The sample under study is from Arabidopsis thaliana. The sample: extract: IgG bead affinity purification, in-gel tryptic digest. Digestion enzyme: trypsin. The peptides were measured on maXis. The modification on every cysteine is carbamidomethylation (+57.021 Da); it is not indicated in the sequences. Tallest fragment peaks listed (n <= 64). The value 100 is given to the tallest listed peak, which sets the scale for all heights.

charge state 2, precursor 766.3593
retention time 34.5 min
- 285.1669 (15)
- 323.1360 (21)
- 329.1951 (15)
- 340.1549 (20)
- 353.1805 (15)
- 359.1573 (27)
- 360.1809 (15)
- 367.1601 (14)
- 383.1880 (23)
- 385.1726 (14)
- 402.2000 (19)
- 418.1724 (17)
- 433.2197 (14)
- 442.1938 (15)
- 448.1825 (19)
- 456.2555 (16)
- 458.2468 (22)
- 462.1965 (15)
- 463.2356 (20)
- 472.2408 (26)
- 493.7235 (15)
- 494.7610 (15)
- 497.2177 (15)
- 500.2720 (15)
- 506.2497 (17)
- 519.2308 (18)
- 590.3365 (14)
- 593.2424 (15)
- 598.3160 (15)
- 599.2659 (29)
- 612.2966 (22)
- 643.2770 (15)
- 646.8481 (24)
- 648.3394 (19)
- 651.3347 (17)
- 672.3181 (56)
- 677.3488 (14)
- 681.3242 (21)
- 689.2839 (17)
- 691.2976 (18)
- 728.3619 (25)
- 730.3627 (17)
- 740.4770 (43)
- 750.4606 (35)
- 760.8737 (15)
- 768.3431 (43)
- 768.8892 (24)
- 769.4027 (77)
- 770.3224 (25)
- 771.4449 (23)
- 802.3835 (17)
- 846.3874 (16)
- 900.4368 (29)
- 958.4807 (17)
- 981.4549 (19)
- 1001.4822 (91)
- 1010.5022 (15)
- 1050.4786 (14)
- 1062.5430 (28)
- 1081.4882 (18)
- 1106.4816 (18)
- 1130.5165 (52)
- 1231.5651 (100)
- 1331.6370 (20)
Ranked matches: {"SNVTETDIAEIN(-nh3)DK": 0.70}
Fragment assignments:
y3: 359.1573
y4: 472.2408
y6: 672.3181
y8: 900.4368
y9: 1001.4822
y10: 1130.5165
y11: 1231.5651
b4: 402.2000
b4-NH3: 385.1726